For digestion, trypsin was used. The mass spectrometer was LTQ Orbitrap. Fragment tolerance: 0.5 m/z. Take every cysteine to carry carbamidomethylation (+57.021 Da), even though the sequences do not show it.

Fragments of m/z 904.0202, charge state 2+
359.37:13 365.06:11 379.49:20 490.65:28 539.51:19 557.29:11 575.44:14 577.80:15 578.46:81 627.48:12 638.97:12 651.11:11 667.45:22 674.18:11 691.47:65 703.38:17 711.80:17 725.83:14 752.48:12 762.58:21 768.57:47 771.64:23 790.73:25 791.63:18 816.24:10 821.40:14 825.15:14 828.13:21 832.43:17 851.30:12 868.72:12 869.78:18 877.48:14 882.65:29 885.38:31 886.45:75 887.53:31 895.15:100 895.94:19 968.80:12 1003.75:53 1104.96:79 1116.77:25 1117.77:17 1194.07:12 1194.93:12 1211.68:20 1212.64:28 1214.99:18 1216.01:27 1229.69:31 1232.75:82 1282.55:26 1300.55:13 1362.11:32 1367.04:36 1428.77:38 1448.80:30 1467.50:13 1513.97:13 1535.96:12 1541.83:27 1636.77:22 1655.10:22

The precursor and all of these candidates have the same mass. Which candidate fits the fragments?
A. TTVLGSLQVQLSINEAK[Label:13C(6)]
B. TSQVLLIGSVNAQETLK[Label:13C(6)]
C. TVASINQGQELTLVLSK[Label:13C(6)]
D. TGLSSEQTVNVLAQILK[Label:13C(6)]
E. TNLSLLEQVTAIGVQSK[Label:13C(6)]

Candidate D. Matched b and y ions: 2 for A, 2 for B, 6 for C, 21 for D and 2 for E.

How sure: 99%
Peak identities: y3 = 379.49 | y5 = 578.46 | y6 = 691.47 | y7 = 790.73 | y9 = 1003.75 | y10 = 1104.96 | y11 = 1232.75 | y12 = 1362.11 | y13 = 1448.80 | y14 = 1535.96 | y14²⁺ = 768.57 | y15²⁺ = 825.15 | b4 = 359.37 | b6 = 575.44 | b7 = 703.38 | b11 = 1116.77 | b12 = 1229.69 | b13 = 1300.55 | b14 = 1428.77 | b15 = 1541.83 | b16 = 1655.10 | b6-H2O = 557.29 | b9-NH3 = 886.45 | b12-H2O = 1211.68 | b12-NH3 = 1212.64 | precursor-H2O²⁺ = 895.15 | b9-NH3+i = 887.53 | b11+i = 1117.77